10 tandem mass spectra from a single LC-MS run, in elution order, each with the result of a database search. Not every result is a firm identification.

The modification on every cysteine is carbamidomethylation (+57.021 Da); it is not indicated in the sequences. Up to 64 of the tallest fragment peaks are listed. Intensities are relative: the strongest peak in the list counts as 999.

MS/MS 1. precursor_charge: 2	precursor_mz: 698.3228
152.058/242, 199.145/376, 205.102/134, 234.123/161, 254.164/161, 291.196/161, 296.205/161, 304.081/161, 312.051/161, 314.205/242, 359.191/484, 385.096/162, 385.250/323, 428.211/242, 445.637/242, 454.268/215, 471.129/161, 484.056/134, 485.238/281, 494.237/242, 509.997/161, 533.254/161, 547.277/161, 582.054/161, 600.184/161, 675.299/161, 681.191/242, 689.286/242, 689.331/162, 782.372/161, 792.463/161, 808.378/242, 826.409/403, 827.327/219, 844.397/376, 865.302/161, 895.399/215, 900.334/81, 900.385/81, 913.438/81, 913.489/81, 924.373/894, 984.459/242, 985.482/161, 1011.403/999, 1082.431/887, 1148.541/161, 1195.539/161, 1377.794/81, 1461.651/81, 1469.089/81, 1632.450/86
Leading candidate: ISLASPAETS[+79.9663]PDK
Assignment confidence: high, 95%
PTMs: phosphorylation on S10 | Precursor error: -1.4 ppm | Protein: Actin-related protein 9 (ARP9, Q9LSW2) | Organism: Arabidopsis thaliana
Interpreted peaks: y_9 at 1011.403, y_8 at 924.373, y_10 at 1082.431, y_3 at 359.191, y_8-H3PO4 at 826.409, b_4 at 385.250, b_3 at 314.205, y_4-H3PO4 at 428.211, y_10-H3PO4 at 984.459, y_7 at 827.327, b_5-H2O at 454.268, p-H2O++ at 689.331, y_11 at 1195.539, y_9-H3PO4 at 913.438

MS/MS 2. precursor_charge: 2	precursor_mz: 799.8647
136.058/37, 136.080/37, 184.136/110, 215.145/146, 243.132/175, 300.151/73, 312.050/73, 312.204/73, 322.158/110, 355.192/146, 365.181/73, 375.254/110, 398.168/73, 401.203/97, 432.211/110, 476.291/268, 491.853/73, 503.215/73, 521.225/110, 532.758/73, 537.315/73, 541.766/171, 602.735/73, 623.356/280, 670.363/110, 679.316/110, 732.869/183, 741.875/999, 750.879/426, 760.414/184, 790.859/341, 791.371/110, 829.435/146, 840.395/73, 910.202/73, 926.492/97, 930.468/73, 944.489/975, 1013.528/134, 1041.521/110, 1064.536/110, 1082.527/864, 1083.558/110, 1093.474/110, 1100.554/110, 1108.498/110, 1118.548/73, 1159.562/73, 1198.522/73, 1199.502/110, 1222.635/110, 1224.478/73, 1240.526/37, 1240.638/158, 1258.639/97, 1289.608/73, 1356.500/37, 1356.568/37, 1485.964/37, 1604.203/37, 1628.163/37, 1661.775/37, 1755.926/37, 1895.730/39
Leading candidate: LEGTSS[+79.9663]PSHFTSLR
Assignment confidence: very high, 98%
PTMs: phosphorylation on S6 | Precursor error: +0.7 ppm
Interpreted peaks: y_8 at 944.489, p-H3PO4++ at 750.879, p-H2O++ at 790.859, y_5 at 623.356, y_4 at 476.291, y_6 at 760.414, b_2 at 243.132, y_7-H2O at 829.435, y_9-H3PO4 at 1013.528, y_10-H3PO4 at 1100.554, y_9-H2O at 1093.474, b_4 at 401.203, y_8-H2O at 926.492, y_12-H3PO4 at 1258.639, b_3 at 300.151, y_10 at 1198.522, b_11 at 1224.478, y_12 at 1356.568

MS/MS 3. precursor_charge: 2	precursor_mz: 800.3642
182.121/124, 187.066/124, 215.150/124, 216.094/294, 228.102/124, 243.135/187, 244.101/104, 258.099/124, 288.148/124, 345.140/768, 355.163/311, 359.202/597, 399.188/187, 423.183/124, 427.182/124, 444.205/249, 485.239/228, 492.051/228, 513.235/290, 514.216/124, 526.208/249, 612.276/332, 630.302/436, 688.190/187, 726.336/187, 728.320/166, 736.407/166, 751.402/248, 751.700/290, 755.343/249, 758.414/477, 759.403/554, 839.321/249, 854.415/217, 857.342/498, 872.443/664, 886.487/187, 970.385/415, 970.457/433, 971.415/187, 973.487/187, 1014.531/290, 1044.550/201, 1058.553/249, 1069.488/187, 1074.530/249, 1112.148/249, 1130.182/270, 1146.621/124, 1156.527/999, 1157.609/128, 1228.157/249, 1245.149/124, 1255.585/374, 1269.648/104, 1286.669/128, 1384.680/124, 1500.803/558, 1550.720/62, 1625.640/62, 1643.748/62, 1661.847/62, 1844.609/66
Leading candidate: TNEVSVLETTS[+79.9663]PSR
Assignment confidence: high, 85%
Not ruled out: TNEVSVLETT[+79.9663]SPSR [very low, 5%]
Positional isomers that this scan does not fully resolve.
PTMs: phosphorylation on S11 | Precursor error: -3.2 ppm
Interpreted peaks under the best match: y_10 at 1156.527, b_3 at 345.140, b_8 at 872.443, y_3 at 359.202, y_7 at 857.342, b_6 at 630.302, y_11 at 1255.585, b_2 at 216.094, b_5-H2O at 513.235, b_4 at 444.205, y_4 at 526.208, y_7-H2O at 839.321, y_10-H3PO4 at 1058.553, b_10 at 1074.530, b_8-H2O at 854.415, y_9 at 1069.488, int(LE) at 243.135, b_9 at 973.487, y_11-H3PO4 at 1157.609, y_12-H3PO4 at 1286.669, b_4-NH3 at 427.182, b_5-NH3 at 514.216

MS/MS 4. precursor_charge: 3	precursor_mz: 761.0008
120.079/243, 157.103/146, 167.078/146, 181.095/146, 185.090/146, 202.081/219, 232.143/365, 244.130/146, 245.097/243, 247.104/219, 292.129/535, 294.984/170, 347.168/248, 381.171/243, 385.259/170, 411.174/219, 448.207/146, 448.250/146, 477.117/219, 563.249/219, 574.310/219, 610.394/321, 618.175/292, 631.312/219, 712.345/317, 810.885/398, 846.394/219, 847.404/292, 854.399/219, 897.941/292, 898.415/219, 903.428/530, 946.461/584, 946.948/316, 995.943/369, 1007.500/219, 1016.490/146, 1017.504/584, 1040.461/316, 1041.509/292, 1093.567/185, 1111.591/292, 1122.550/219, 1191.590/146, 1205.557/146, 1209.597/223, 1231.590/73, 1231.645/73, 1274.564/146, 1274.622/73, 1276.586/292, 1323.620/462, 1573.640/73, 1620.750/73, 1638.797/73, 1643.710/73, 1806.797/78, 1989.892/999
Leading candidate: SGFPSSPSVDS[+79.9663]LHGASNGVADGR
Assignment confidence: low, 55%
Not ruled out: SGFPSSPS[+79.9663]VDSLHGASNGVADGR [very low, 35%]
Positional isomers that this scan does not fully resolve.
Interpreted peaks under the best match: y_20 at 1989.892, y_20-H3PO4++ at 946.461, b_3 at 292.129, y_10 at 903.428, y_17-H3PO4++ at 810.885, y_2 at 232.143, y_3 at 347.168, Imm-F at 120.079, b_6 at 563.249, b_9 at 846.394, y_18-H3PO4++ at 854.399, y_17-H3PO4 at 1620.750

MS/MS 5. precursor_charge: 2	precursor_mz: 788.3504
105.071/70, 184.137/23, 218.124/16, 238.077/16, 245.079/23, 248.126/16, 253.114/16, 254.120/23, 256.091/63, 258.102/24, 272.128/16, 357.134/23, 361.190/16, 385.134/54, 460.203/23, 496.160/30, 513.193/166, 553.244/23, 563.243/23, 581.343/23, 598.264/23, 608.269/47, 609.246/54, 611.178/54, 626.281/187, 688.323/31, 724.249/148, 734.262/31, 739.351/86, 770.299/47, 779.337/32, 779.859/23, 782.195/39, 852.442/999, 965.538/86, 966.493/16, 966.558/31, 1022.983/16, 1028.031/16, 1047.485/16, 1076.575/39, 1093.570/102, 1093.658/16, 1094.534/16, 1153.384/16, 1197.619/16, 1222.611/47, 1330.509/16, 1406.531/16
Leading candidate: S[+79.9663]ADEQIPSSTSFVK
Assignment confidence: high, 90%
PTMs: phosphorylation on S1 | Precursor error: -0.2 ppm
Interpreted peaks: y_8 at 852.442, b_6-H3PO4 at 626.281, b_5-H3PO4 at 513.193, b_6 at 724.249, y_10 at 1093.570, p-H3PO4++ at 739.351, y_9 at 965.538, b_3-H3PO4 at 256.091, b_4-H3PO4 at 385.134, b_5 at 611.178, y_11 at 1222.611, y_10-NH3 at 1076.575, p-H2O++ at 779.337, int(PSSTS) at 460.203, b_12 at 1330.509

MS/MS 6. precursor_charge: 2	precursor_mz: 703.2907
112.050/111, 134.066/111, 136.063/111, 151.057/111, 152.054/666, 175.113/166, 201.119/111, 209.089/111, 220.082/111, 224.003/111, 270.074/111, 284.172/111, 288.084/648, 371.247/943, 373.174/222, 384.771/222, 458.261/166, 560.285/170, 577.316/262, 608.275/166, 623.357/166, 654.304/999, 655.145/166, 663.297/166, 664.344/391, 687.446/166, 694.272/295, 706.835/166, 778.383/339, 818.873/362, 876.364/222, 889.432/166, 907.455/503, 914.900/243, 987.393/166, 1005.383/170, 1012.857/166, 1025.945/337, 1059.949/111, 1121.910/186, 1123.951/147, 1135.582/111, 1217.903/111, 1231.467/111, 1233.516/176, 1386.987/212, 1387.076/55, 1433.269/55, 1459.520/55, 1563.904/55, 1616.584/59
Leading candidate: GDDLENSHS[+79.9663]PVR
Assignment confidence: high, 95%
PTMs: phosphorylation on S9 | Precursor error: -0.2 ppm
Interpreted peaks: p-H3PO4++ at 654.304, y_3 at 371.247, b_3 at 288.084, y_8-H3PO4 at 907.455, y_6-H3PO4 at 664.344, y_7-H3PO4 at 778.383, p-H2O++ at 694.272, y_5-H3PO4 at 577.316, y_7 at 876.364, y_10 at 1233.516, y_8-H2O at 987.393, b_3-H2O at 270.074, b_11 at 1231.467

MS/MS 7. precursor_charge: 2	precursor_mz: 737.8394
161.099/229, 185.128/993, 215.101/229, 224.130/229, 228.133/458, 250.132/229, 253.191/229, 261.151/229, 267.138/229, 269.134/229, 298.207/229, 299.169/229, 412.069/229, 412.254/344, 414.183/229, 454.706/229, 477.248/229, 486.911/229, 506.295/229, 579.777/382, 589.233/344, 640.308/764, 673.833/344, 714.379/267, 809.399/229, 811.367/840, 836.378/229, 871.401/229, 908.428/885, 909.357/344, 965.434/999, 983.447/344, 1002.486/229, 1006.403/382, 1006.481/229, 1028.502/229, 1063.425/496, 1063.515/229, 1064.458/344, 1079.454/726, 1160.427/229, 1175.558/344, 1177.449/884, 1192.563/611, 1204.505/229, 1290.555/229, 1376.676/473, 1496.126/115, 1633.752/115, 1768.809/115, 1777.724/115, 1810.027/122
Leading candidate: ALLNGPGNYS[+79.9663]FNK
Assignment confidence: very high, 99%
PTMs: phosphorylation on S10 | Precursor error: -0.7 ppm
Interpreted peaks: y_9-H3PO4 at 965.434, b_2 at 185.128, y_8-H3PO4 at 908.428, y_10 at 1177.449, y_7-H3PO4 at 811.367, y_5-H3PO4 at 640.308, y_11-H3PO4 at 1192.563, y_9 at 1063.425, int(LN) at 228.133, y_8 at 1006.403, y_7 at 909.357, b_4 at 412.254, y_10++ at 589.233, y_2 at 261.151, b_3 at 298.207, y_4-H3PO4 at 477.248, y_10-NH3 at 1160.427, y_11 at 1290.555

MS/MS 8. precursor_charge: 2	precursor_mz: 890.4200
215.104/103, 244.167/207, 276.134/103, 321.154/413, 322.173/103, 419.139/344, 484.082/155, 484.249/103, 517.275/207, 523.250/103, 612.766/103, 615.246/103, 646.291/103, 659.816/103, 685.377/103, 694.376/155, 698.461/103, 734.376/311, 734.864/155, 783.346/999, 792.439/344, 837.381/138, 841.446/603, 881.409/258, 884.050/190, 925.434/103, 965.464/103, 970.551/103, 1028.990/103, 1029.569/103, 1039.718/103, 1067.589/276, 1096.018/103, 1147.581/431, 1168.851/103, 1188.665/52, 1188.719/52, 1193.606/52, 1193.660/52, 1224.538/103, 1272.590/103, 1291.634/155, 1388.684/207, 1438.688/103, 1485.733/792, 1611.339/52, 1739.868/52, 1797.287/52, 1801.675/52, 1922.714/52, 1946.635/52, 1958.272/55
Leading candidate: LT[+79.9663]PPGSPPILSASGT[+79.9663]PK
Assignment confidence: low, 45%
Not ruled out: LT[+79.9663]PPGSPPILS[+79.9663]ASGTPK [very low, 25%]; LT[+79.9663]PPGSPPILSAS[+79.9663]GTPK [very low, 10%]; LT[+79.9663]PPGS[+79.9663]PPILSASGTPK [very low, 5%]
Positional isomers that this scan does not fully resolve.
Interpreted peaks under the best match: y_15 at 1485.733, y_11 at 1147.581, y_2 at 244.167, y_14 at 1388.684, y_15-NH3++ at 734.864, y_13 at 1291.634, b_12-H2O at 1193.606, y_13-H3PO4 at 1193.660

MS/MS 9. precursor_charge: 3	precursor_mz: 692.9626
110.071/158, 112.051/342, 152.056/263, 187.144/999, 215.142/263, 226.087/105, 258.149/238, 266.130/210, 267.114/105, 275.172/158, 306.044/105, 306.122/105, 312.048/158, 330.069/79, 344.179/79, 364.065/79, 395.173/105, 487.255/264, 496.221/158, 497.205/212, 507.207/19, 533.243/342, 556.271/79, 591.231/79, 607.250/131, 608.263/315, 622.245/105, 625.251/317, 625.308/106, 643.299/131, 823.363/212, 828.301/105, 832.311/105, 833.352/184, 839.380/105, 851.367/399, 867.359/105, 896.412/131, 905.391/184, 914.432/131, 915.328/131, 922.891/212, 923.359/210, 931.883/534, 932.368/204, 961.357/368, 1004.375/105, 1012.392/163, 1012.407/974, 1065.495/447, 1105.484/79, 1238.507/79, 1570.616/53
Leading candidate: TLETEHQPEPSSSS[+79.9663]PDQK
Assignment confidence: high, 90%
PTMs: phosphorylation on S14 | Precursor error: -1.2 ppm
Interpreted peaks: a_2 at 187.144, y_16++ at 931.883, b_9 at 1065.495, b_9++ at 533.243, y_4 at 487.255, b_2 at 215.142, y_2-NH3 at 258.149, y_16-NH3++ at 923.359, y_9 at 1012.392, Imm-H at 110.071, y_2 at 275.172, y_6-H3PO4 at 643.299, y_9-H3PO4 at 914.432, y_8 at 915.328, y_7 at 828.301, b_7 at 839.380, y_15++ at 867.359, b_3 at 344.179, b_5-H2O at 556.271, y_11 at 1238.507

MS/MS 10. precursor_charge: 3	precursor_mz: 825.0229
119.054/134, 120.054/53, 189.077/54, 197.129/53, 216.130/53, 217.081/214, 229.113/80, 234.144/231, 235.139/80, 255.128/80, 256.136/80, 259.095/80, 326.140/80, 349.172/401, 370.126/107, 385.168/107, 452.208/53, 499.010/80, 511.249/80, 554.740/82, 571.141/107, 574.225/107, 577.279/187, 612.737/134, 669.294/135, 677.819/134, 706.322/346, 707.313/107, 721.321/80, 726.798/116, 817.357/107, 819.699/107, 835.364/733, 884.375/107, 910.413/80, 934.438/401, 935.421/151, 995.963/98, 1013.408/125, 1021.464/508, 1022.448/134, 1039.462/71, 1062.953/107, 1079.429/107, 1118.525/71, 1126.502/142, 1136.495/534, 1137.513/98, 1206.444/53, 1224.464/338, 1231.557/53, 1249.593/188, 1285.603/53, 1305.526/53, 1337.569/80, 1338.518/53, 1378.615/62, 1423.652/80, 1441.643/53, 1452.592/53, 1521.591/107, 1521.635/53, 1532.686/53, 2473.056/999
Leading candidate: SEVS[+79.9663]PERETELDSVEEEVDSK
Assignment confidence: high, 90%
Not ruled out: S[+79.9663]EVSPERETELDSVEEEVDSK [very low, 5%]
Positional isomers that this scan does not fully resolve.
PTMs: phosphorylation on S4 | Precursor error: +1.6 ppm
Interpreted peaks under the best match: p at 2473.056, y_7 at 835.364, y_10 at 1136.495, y_9 at 1021.464, y_3 at 349.172, y_8 at 934.438, y_6 at 706.322, b_10 at 1224.464, y_2 at 234.144, b_2 at 217.081, y_11 at 1249.593, y_5 at 577.279, b_10-H3PO4 at 1126.502, b_11++ at 669.294, b_10++ at 612.737, b_12-H3PO4++ at 677.819, b_17++ at 1013.408, b_12++ at 726.798, y_7-H2O at 817.357, b_4-H3PO4 at 385.168, b_15++ at 884.375, b_18++ at 1062.953, b_13-H2O at 1521.591, y_17++ at 995.963, b_13-H3PO4++ at 721.321, b_11 at 1337.569, y_12 at 1378.615, y_2-H2O at 216.130, b_10-H2O at 1206.444, y_11-H2O at 1231.557, b_13-H3PO4 at 1441.643, b_12 at 1452.592

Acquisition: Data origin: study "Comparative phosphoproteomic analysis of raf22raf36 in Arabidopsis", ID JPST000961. Species: Arabidopsis thaliana. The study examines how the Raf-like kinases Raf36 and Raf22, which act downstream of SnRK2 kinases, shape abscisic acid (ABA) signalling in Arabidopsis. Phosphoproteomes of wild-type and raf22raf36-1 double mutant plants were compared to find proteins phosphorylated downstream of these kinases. Phosphopeptide-enriched protein digests from Arabidopsis plants analysed by LC-MS/MS on a TripleTOF 5600. Protease: trypsin. The mass spectrometer used for acquisition was TripleTOF 5600.